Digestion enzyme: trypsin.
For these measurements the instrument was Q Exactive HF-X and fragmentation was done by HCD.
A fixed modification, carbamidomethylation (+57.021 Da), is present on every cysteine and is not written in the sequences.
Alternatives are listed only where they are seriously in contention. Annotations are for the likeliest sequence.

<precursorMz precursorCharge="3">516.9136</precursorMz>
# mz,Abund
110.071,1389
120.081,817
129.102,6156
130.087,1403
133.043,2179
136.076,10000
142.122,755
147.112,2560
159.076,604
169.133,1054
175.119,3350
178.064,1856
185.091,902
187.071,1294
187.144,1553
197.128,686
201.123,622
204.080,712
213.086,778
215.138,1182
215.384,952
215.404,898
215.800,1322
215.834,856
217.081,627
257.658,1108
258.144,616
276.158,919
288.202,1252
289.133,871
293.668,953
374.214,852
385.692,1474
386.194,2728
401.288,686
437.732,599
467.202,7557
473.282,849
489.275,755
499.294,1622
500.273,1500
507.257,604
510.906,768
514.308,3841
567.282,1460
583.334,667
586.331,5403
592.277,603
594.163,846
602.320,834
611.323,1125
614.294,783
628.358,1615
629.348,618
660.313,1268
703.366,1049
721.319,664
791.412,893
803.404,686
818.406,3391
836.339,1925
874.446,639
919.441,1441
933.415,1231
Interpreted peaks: y1 (175.119), y5 (489.275), y6 (586.331), y6²⁺ (293.668), y8 (874.446), y8²⁺ (437.732), y10²⁺ (567.282), y12²⁺ (660.313), b2-NH3 (213.086), precursor-H2O³⁺ (510.906), immonium C(cam) (133.043)
Candidate sequences:
1. QTGECVCKPGVTGR (confidence 90%)
PTMs: only the fixed ones
Molecular formula: C61H105N21O22S2
Observed mass: 1547.719 Da
Order taken from the database: Q1-T2, G3-E4, C5-V6, C7-K8, G10-G13